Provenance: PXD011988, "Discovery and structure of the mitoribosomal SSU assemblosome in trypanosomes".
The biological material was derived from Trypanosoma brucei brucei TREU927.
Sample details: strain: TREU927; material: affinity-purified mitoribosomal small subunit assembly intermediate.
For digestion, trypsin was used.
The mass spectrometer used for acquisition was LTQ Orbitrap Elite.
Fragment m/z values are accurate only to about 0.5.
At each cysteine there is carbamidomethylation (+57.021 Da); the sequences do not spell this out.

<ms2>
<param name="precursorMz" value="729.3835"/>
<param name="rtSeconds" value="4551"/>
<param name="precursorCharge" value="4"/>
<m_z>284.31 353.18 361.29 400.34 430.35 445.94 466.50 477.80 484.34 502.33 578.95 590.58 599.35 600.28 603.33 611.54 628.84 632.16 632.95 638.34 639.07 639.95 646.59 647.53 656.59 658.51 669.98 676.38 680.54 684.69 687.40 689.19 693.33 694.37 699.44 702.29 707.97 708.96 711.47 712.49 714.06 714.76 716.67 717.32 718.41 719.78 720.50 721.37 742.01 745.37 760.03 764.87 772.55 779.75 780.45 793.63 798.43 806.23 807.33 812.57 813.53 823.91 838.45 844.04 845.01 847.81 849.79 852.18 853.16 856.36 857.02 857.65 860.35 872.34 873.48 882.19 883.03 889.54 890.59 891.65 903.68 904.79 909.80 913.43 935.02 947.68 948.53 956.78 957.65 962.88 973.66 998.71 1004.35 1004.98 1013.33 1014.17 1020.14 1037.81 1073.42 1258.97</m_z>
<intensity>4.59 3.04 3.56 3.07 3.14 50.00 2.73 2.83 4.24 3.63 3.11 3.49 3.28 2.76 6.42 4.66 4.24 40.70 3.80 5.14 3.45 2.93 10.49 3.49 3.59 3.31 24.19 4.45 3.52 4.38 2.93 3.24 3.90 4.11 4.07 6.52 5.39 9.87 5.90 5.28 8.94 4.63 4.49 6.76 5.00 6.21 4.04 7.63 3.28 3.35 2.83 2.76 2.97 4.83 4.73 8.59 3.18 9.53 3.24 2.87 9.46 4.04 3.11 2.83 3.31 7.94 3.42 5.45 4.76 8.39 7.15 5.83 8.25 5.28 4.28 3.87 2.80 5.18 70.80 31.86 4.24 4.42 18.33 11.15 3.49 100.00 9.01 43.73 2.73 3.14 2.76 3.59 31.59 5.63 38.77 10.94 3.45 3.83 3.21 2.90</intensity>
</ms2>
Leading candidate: GMQHSDLAYLDHLETLSLPFSVVLTK [0.99]
PTMs: none; Formula: C132H208N32O40S; Calculated monoisotopic mass: 2913.4946 Da; Precursor error: +3.5 ppm; Matched intensity: 41%; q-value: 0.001; Protein's organism: Trypanosoma brucei; Order not shown by the fragments: G1-M2, Q3-E14, S17-L18, S21-V23, L24-K26
Labelled peaks: 361.29 = y3, 445.94 = y8(2+), 646.59 = y6, 647.53 = y6 13C, 669.98 = b18-H2O(3+), 793.63 = y7, 806.23 = b14(2+), 856.36 = b15(2+), 890.59 = y8, 891.65 = y8 13C, 909.80 = y24(3+), 913.43 = b16(2+), 956.78 = y17(2+) or b17(2+), 1004.35 = b18-H2O(2+), 1013.33 = b18(2+)